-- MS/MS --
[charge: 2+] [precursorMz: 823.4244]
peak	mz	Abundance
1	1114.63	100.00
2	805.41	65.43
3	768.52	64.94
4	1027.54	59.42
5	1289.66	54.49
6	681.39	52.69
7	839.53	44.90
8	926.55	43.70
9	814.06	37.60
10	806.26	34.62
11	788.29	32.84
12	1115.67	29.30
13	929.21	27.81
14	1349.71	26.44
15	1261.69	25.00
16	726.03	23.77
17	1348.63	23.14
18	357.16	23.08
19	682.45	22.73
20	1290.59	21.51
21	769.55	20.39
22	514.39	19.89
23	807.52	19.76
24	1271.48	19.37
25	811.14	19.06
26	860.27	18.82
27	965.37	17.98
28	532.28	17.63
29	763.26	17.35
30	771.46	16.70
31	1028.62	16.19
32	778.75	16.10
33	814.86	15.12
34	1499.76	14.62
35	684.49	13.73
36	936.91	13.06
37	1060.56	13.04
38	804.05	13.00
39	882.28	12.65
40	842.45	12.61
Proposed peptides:
  APESFSTSASPVQPIK: secure, 99%
Formula: C73H116N18O25
Explained intensity: 67%
Cleavages seen: 11 of 15
Protein: CBM20 domain-containing protein (KP509_04G019300, A0A8T2UUW0)
Precursor neutral mass: 1644.834 Da
Residues the ladder does not order: P2-E3, P11-Q13, P14-I15
Explained peaks: 357.16: a4 or y3 | 514.39: y10++ or b5-H2O | 532.28: b5 | 681.39: y6 | 682.45: y6 isotope | 768.52: y7 | 769.55: y7 isotope | 788.29: y15++ | 807.52: b8 | 814.06: precursor-H2O++ | 839.53: y8 | 926.55: y9 | 965.37: b10 | 1027.54: y10 | 1028.62: y10 isotope | 1114.63: y11 | 1115.67: y11 isotope | 1261.69: y12 | 1289.66: b13 | 1290.59: b13 isotope | 1348.63: y13 | 1499.76: b15

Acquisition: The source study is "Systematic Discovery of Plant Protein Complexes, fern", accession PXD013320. The sample was obtained from Ceratopteris richardii. Proteolysis was carried out with trypsin. Measurements were performed with Orbitrap Fusion as the instrument. Expect fragment mass errors of up to 0.5 m/z.